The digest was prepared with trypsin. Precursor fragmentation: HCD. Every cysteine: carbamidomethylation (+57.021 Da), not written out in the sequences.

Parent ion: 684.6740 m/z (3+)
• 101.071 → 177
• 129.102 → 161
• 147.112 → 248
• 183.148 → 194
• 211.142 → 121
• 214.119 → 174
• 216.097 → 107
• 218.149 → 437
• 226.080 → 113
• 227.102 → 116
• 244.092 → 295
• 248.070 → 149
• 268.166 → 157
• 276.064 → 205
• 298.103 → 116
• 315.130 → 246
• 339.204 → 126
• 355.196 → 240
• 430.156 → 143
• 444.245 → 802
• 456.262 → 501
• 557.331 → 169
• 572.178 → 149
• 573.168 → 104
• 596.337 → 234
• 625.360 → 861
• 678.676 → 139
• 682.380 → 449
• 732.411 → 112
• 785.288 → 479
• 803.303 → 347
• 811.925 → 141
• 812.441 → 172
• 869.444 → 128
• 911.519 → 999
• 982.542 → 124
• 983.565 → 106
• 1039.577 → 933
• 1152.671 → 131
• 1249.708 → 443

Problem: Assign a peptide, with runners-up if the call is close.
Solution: {"QDAN(deam)CVNPLGAPEKLPEAK": "99%"}

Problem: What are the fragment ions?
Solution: [(147.112, "y1 +K"), (218.149, "y2 +A"), (444.245, "y4 +PE"), (557.331, "y5 +L"), (911.519, "y8 +PEK"), (456.262, "y8++"), (1039.577, "y10 +GA"), (1249.708, "y12 +PL"), (625.360, "y12++"), (682.380, "y13++ +N"), (811.925, "y15++ +CV"), (869.444, "y16++ +N(deam)"), (244.092, "b2 +QD"), (315.130, "b3 +A"), (430.156, "b4 +N(deam)"), (803.303, "b7 +CVN"), (129.102, "y1-H2O"), (226.080, "b2-H2O"), (298.103, "b3-NH3"), (572.178, "b5-H2O"), (785.288, "b7-H2O"), (101.071, "a1"), (216.097, "a2"), (183.148, "internal PL-CO"), (211.142, "internal PL"), (214.119, "internal VN"), (227.102, "internal PE"), (248.070, "internal N(deam)C-CO"), (268.166, "internal PLG"), (276.064, "internal N(deam)C"), (339.204, "internal PLGA"), (355.196, "internal PEK")]